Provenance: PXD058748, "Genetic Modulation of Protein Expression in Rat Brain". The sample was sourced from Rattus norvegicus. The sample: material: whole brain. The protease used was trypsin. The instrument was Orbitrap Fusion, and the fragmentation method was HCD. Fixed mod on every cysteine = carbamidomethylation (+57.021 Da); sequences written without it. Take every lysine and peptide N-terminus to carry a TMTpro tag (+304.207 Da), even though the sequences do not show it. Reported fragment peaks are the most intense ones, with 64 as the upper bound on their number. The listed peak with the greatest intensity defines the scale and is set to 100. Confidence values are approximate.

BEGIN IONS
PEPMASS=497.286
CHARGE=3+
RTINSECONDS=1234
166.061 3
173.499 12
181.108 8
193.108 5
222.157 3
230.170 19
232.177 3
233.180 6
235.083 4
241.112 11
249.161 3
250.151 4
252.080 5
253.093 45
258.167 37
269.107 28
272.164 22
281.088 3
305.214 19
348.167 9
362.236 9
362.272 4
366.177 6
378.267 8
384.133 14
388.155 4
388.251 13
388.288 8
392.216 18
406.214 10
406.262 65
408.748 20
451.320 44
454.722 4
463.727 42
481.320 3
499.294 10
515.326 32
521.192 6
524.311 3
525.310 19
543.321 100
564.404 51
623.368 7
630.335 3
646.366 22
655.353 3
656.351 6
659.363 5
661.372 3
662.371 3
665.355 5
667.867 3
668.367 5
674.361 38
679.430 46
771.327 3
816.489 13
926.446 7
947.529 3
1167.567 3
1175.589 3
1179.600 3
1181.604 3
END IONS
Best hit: THMHDLK
Probability correct: 0.99
Alternatives: none close
Formula: C53[13C]14H110N14[15N]4O17S
Calculated monoisotopic mass: 1488.8368 Da
Order not shown by the fragments: none
Fragment matches: {"y(1)": 451.320, "y(2)": 564.404, "y(3)": 679.430, "y(4)": 816.489, "y(4)^2": 408.748, "y(5)": 947.529, "b(1)": 406.262, "b(2)": 543.321, "b(2)^2": 272.164, "b(3)": 674.361, "b(4)^2": 406.214, "b(5)": 926.446, "b(5)^2": 463.727, "b(2)-H2O": 525.310, "b(3)-H2O": 656.351, "b(5)-H2O^2": 454.722, "a(1)": 378.267, "a(2)": 515.326, "a(3)": 646.366, "internal HM-CO": 241.112, "internal HD": 253.093, "internal HM": 269.107, "internal HDL": 366.177, "internal MHD": 384.133, "internal HMHD": 521.192, "tag ion": 305.214}